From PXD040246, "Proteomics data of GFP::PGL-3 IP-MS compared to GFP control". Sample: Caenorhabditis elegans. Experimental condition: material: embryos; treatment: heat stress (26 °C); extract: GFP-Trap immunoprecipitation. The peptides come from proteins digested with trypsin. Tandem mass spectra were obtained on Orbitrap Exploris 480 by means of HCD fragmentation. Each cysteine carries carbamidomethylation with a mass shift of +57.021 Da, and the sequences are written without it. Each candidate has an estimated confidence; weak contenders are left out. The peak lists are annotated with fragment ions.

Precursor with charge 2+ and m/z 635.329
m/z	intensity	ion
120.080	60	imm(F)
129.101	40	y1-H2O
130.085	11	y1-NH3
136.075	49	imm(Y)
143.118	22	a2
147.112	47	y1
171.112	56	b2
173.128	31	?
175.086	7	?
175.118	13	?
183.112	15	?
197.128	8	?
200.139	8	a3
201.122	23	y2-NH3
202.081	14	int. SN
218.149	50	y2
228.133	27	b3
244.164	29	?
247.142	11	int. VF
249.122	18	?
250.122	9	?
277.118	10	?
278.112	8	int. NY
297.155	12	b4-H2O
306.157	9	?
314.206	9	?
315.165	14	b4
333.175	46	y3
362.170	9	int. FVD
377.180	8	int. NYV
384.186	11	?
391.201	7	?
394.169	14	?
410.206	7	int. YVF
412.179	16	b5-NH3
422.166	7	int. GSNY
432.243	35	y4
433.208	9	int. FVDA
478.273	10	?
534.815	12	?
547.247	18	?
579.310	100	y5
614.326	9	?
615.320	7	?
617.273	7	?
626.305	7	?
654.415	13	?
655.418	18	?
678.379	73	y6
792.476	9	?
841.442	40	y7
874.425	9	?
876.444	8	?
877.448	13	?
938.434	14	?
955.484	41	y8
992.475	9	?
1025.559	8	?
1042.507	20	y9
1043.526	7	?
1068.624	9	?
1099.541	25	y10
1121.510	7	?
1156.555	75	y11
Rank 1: LGGSNYVFVDAK [0.99]
Share of listed intensity explained: 72%
Cleavages seen: 11 of 11
Protein: Argonaute protein wago-4 (wago-4, O62275)
Location: 653-664
Organism: Caenorhabditis elegans
Precursor neutral mass: 1268.643 Da
Residues whose order the peaks leave open: none